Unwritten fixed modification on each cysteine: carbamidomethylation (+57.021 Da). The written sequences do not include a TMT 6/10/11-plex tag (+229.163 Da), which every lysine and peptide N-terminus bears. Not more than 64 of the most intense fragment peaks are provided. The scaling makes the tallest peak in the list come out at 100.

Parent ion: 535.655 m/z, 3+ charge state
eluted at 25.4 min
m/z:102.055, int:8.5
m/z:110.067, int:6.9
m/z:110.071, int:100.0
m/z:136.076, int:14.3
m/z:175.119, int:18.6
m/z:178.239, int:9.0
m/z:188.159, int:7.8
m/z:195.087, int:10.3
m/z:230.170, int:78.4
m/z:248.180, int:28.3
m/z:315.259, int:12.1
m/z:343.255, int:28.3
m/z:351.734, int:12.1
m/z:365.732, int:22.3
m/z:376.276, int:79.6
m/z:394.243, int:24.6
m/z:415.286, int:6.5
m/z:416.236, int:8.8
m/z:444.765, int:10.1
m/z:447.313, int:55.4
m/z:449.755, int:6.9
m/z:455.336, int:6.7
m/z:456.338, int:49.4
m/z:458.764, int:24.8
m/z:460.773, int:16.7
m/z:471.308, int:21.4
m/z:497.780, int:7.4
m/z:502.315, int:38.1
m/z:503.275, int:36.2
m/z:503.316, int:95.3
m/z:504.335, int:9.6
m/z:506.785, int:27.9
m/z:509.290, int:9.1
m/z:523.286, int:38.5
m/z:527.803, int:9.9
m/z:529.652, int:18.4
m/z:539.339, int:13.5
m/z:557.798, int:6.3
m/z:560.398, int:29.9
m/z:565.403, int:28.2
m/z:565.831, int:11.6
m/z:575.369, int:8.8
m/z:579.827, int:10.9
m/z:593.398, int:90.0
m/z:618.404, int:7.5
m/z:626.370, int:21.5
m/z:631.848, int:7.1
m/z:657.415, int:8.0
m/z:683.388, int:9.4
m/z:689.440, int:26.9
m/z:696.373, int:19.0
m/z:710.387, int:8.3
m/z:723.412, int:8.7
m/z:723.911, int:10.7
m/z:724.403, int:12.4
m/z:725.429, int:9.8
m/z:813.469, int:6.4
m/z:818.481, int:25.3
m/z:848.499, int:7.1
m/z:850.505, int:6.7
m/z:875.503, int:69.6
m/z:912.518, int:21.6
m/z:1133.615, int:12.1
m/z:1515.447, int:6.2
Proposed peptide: ILHHGEELAK
Assignment confidence: 99%
Monoisotopic mass: 1603.9452 Da
Share of listed intensity explained: 60%
Cleavages seen: 9 of 9
Protein's organism: Felis catus
Observed mass: 1603.943 Da
Explained peaks:
immonium E 102.06
immonium H 110.07
int HG 195.09
cleaved tag 230.17
a1 315.26
b1 343.26
b4++ 365.73
y1 376.28
b5++ 394.24
y2 447.31
b6-H2O++ 449.76
b2 456.34
b6++ 458.76
y7-H2O++ 497.78
y7++ 506.79
b7++ 523.29
precursor-H2O+++ 529.65
y3 560.40
a3 565.40
b8++ 579.83
b3 593.40
y4 689.44
y5 818.48
y6 875.50

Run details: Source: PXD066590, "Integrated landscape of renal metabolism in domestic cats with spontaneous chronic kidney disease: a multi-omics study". Sample species: Felis catus. Sample details: material: kidney medulla. The protease used was trypsin. The experiment used Orbitrap Fusion Lumos as its mass spectrometer.